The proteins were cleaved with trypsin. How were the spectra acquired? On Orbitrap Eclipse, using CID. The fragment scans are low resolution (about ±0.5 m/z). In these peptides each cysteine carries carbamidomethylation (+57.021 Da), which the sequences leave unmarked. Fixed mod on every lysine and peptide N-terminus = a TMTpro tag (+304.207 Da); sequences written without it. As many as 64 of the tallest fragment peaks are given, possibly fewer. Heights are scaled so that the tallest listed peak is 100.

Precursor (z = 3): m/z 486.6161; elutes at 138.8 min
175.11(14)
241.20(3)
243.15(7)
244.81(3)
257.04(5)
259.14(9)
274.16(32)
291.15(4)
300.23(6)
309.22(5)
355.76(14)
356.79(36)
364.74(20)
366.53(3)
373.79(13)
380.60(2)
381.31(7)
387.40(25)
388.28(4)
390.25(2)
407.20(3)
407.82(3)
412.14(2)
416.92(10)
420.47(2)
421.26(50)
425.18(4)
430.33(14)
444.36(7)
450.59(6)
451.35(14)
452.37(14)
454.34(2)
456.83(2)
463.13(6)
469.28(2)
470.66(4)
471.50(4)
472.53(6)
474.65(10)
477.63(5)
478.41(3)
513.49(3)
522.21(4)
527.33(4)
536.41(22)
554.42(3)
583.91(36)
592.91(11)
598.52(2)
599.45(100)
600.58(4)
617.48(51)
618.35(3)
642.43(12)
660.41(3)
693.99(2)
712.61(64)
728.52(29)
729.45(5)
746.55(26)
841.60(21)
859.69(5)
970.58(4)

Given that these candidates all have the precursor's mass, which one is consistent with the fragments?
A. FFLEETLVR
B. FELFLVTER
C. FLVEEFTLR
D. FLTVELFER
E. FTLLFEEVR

Option A.

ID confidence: very strong
Annotated peaks: y1 at 175.11, y4^2+ at 244.81, y2 at 274.16, y5^2+ at 309.22, b3^2+ at 356.79, y6-H2O^2+ at 364.74, y6^2+ at 373.79, y3 at 387.40, y3 13C at 388.28, b4^2+ at 421.26, y7^2+ at 430.33, b6^2+ at 536.41, b7-H2O^2+ at 583.91, b7^2+ at 592.91, b2 at 599.45, b2 13C at 600.58, y5 at 617.48, y5 13C at 618.35, b8^2+ at 642.43, b3 at 712.61, y6-H2O at 728.52, y6 at 746.55, b4 at 841.60, y7 at 859.69, b5 at 970.58